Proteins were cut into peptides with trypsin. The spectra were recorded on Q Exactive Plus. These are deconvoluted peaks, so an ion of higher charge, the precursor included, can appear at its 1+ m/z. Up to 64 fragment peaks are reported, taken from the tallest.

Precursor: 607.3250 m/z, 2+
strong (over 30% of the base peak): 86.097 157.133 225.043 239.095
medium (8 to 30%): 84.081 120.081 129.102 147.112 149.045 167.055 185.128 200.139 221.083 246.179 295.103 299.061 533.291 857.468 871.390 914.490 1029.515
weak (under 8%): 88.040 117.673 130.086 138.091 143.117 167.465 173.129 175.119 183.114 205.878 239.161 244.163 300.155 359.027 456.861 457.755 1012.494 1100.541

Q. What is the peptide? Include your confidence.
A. LADGPNITADVK
Estimated confidence: confident

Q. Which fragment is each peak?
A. 147.11 -> y1+; 246.18 -> y2+; 533.29 -> y5+; 857.47 -> y8+; 914.49 -> y9+; 457.76 -> y9++; 1029.52 -> y10+; 1100.54 -> y11+; 185.13 -> b2+; 300.16 -> b3+; 129.10 -> y1-H2O+; 130.09 -> y1-NH3+; 1012.49 -> y10-NH3+; 157.13 -> a2+; 84.08 -> Imm-K-NH3; 86.10 -> Imm-L/I; 88.04 -> Imm-D

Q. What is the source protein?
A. Periplasmic chaperone for outer membrane proteins Skp (SAMN05444388_101224, A0A1M5G2K7), residues 151 to 162 (other genes whose proteins hold it: 1).

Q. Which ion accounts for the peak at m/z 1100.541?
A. The annotation at m/z 1100.541 is y11+, which stands for the last 11 residues (ADGPNITADVK), charge 1+.

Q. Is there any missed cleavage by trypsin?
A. None.